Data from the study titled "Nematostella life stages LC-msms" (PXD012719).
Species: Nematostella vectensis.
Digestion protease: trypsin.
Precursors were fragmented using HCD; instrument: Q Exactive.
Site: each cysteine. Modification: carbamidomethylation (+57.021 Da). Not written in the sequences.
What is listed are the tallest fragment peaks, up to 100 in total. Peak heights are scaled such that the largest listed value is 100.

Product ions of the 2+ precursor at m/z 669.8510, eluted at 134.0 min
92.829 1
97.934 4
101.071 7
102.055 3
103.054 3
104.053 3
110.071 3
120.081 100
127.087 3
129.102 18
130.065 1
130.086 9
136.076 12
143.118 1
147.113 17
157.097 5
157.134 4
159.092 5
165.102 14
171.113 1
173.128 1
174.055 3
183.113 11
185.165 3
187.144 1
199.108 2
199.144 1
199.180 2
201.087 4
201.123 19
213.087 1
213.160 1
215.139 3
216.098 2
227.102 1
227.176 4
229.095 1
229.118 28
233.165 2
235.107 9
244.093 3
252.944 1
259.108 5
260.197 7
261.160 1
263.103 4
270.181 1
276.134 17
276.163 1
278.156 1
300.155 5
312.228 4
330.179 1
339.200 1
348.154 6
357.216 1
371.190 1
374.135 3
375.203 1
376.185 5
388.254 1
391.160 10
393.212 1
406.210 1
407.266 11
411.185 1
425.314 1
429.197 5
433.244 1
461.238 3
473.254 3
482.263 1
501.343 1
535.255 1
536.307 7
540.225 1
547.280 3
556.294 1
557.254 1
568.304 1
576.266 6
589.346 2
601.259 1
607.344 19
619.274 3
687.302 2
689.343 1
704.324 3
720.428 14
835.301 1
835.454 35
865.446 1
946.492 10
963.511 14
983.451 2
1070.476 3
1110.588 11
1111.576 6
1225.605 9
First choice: LDFQDIAEFIK
Confidence: 99%
Alternatives: none found
Molecular formula: C63H95N13O19
Monoisotopic mass: 1337.6867 Da
Error: +0.5 ppm
Matched intensity: 73%
Residues the ladder does not order: none
Peaks accounted for:
101.071	imm(Q)
102.055	imm(E)
120.081	imm(F)
129.102	y1-H2O
130.086	y1-NH3
147.113	y1
201.087	AE internal
201.123	a2
216.098	QD-CO internal
229.118	b2
233.165	FI-CO internal
235.107	DF-CO internal
244.093	QD internal
260.197	y2
261.160	FI internal
263.103	DF internal
276.134	FQ internal
300.155	DIA internal
348.154	AEF internal
376.185	b3
391.160	DFQ internal
407.266	y3
429.197	DIAE internal
461.238	IAEF internal
473.254	y8-H2O 2+
482.263	y8 2+
536.307	y4
547.280	y9-NH3 2+
601.259	b5-H2O
607.344	y5
619.274	b5
720.428	y6
835.454	y7
946.492	y8-NH3
963.511	y8
1110.588	y9
1225.605	y10